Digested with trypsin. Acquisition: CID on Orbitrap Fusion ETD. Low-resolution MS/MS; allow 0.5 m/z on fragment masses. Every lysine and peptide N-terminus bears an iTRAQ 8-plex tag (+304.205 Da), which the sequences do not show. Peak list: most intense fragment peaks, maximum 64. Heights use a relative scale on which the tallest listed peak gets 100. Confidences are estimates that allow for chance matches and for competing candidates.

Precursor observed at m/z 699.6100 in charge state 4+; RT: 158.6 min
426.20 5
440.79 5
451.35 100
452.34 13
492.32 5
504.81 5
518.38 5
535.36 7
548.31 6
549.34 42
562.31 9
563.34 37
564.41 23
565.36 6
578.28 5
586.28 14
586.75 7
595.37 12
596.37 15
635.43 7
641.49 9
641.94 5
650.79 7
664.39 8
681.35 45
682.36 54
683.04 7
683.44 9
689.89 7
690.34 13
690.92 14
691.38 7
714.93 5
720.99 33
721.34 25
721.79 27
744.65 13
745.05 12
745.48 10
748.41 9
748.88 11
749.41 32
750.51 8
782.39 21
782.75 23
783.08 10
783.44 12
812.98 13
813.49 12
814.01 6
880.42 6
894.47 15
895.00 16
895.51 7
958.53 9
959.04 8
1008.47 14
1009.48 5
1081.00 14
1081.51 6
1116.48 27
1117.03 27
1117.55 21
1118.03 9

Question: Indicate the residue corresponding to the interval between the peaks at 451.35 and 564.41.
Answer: The observed gap, 113.06, agrees with the residue mass of leucine or isoleucine (L/I), 113.08.

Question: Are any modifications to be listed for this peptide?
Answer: Yes. Modification list: oxidation on M15.

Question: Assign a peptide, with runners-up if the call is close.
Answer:
- SDLEMQYETLQEELM[Oxidation]ALK (almost certain, 99%)

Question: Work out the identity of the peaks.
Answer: 451.35 (y1); 564.41 (y2); 635.43 (y3); 782.39 (y4); 641.49 (y8++); 748.41 (y10++); 894.47 (y12++); 958.53 (y13++); 749.41 (b4); 880.42 (b5); 1008.47 (b6); 1081.00 (b15++); 1116.48 (b16++); 812.98 (y11++ or b11-H2O++); 452.34 (y1 M+1); 565.36 (y2 M+1); 750.51 (b4 M+1); 1009.48 (b6 M+1)

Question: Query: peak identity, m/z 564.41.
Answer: Peak m/z 564.41 -> y2: the last 2 residues (LK), charge 1+.